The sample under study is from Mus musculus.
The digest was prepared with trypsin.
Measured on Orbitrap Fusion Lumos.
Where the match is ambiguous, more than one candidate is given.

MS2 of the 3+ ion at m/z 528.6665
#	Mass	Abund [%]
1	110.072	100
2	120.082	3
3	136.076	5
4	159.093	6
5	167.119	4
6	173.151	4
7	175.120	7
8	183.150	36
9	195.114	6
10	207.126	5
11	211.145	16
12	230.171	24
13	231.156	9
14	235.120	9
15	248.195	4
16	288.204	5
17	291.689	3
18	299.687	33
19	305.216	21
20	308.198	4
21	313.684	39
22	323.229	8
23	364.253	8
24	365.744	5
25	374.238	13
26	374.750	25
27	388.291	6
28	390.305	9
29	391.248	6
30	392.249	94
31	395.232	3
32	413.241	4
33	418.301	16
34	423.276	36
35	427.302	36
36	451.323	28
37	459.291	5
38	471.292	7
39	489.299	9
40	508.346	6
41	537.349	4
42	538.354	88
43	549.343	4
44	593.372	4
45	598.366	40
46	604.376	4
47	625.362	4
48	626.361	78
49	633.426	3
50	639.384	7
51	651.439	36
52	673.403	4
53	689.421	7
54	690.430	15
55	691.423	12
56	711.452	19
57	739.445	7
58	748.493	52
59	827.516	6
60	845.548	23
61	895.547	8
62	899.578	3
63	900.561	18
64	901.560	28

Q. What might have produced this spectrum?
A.
  (tmtpro)-SPHLPPLSK(tmtpro) | 99%

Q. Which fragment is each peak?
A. 451.323 y1+, 538.354 y2+, 651.439 y3+, 748.493 y4+, 374.750 y4++, 845.548 y5+, 423.276 y5++, 392.249 b1+, 489.299 b2+, 626.361 b3+, 313.684 b3++, 739.445 b4+, 633.426 y3-H2O+, 365.744 y4-H2O++, 471.292 b2-H2O+, 364.253 a1+, 598.366 a3+, 711.452 a4+, 167.119 internal PP-CO, 183.150 internal LP-CO, 195.114 internal PP, 207.126 internal PH-CO, 211.145 internal LP, 235.120 internal PH, 308.198 internal LPP, 395.232 internal PPLS, 110.072 immonium H, 305.216 intact tag